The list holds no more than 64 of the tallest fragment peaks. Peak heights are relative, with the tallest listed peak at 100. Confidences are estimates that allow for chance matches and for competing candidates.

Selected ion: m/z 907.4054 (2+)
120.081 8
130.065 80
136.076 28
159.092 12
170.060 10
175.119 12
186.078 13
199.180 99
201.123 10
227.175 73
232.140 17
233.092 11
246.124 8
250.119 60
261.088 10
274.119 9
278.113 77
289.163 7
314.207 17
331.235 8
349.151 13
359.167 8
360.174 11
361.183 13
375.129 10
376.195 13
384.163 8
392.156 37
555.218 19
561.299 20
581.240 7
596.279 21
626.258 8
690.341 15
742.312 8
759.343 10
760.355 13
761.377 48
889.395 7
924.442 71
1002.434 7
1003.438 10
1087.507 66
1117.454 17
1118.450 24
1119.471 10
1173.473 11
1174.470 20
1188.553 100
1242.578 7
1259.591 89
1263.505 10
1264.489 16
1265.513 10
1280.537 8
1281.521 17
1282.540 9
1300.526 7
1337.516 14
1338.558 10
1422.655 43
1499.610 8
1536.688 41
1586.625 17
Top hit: NYNYATYYAESLEGR
Conf.: 99%
Molecular formula: C81H112N20O28
Error: +0.4 ppm
Matched intensity: 54%
Bonds covered: 12 of 14
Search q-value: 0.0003
Protein: Ig-like domain-containing protein (A0ABK0LEA9)
Matched peaks:
imm(Y)	136.076
y1	175.119
int. SL	201.123
y2	232.140
a2	250.119
b2-NH3	261.088
b2	278.113
int. NYA	349.151
y3	361.183
b3-NH3	375.129
b3	392.156
b4	555.218
y5	561.299
b5	626.258
y6	690.341
y7	761.377
y8	924.442
y9	1087.507
y10	1188.553
y11	1259.591
y12	1422.655
y13	1536.688

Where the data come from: The sample derives from Rattus norvegicus. The enzyme used for digestion was trypsin. Spectra were acquired by HCD fragmentation; the instrument was Orbitrap Exploris 480.